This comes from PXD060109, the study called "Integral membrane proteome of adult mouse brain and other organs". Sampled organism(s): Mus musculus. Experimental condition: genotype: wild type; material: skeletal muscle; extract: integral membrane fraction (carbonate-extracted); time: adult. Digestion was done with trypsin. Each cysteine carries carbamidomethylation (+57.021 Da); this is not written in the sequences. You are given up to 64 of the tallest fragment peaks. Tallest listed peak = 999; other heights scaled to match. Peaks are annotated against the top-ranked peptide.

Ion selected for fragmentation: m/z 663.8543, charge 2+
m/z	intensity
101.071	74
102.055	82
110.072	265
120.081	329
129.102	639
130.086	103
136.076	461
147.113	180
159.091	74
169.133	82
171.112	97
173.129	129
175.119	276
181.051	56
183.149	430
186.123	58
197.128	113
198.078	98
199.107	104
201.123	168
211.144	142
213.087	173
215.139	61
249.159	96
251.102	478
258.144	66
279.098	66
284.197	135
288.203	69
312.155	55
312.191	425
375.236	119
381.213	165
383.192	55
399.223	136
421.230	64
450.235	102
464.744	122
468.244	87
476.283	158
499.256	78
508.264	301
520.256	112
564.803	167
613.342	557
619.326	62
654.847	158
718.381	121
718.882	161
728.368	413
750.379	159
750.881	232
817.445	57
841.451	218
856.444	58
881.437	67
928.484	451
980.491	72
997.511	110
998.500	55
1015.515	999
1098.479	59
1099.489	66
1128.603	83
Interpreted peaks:
y1: 175.119
y2: 288.203
y3: 375.236
y4: 476.283
y5: 613.342
y6: 728.368
y7: 841.451
y7(2+): 421.230
y8: 928.484
y8(2+): 464.744
y9: 1015.515
y9(2+): 508.264
y10: 1128.603
y10(2+): 564.803
b2: 199.107
b3: 312.191
b4: 399.223
b10(2+): 520.256
y9-H2O: 997.511
y9-H2O(2+): 499.256
b4-H2O: 381.213
b5-H2O: 468.244
a2: 171.112
a3: 284.197
p-H2O(2+): 654.847
int LS-CO: 173.129
int LS: 201.123
immonium H: 110.072
Suggested sequence: [Formyl]-GLLSSLDHTSIR
Probability: 0.90
Mods: formylation on the N-terminus; Chemical formula: C56H95N17O20; Intensity explained: 54%; Bond coverage: 10 of 11; Precursor neutral mass: 1325.694 Da; Residues the ladder does not order: G1-L2